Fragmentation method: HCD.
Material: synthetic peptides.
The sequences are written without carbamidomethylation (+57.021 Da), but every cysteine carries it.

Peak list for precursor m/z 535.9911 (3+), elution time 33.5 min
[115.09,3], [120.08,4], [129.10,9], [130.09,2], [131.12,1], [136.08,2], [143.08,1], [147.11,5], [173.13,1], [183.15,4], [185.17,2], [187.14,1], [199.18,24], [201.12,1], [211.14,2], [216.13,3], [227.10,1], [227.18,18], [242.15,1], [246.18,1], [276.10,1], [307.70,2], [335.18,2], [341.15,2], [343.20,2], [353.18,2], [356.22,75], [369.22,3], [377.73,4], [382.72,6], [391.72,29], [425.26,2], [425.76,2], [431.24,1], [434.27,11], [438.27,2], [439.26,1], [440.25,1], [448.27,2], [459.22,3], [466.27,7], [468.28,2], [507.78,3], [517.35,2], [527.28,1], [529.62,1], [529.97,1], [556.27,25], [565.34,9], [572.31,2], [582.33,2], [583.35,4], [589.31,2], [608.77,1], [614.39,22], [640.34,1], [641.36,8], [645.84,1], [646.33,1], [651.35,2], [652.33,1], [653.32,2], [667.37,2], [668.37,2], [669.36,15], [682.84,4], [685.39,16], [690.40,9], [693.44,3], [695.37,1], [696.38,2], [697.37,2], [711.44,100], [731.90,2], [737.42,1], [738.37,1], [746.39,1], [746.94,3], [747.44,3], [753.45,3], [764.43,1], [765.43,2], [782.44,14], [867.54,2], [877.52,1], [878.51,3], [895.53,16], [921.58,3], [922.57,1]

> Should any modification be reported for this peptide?
No reportable modification.

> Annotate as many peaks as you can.
* 711.44 = y7
* 356.22 = y7²⁺
* 391.72 = b7²⁺
* 199.18 = a2
* 614.39 = y6
* 227.18 = b2
* 895.53 = b8
* 685.39 = b6
* 782.44 = b7
* 690.40 = y13²⁺
* 565.34 = internal PPSALV
* 129.10 = y1-H2O
* 466.27 = internal PPSAL
* 382.72 = b7-H2O²⁺
* 147.11 = y1
* 183.15 = internal PI-CO
* 369.22 = internal PSAL
* 747.44 = y14²⁺+i
* 216.13 = internal SK
* 746.94 = y14²⁺
* 921.58 = y9
* 693.44 = y7-H2O
* 459.22 = internal SKNE
* 878.51 = b8-NH3
* 448.27 = b8²⁺
* 307.70 = y6²⁺
* 341.15 = internal NEP
* 211.14 = internal PI
* 130.09 = y1-NH3
* 468.28 = internal PSALV
* 867.54 = a8
* 343.20 = b6²⁺
* 667.37 = b6-H2O
* 353.18 = internal PPSA
* 877.52 = b8-H2O
* 173.13 = internal LS-CO
* 201.12 = internal LS
* 227.10 = internal EP
* 764.43 = b7-H2O
* 246.18 = y2
* 439.26 = b8-H2O²⁺

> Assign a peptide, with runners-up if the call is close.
{"ILSKNEPIPPSALVK": "99%"}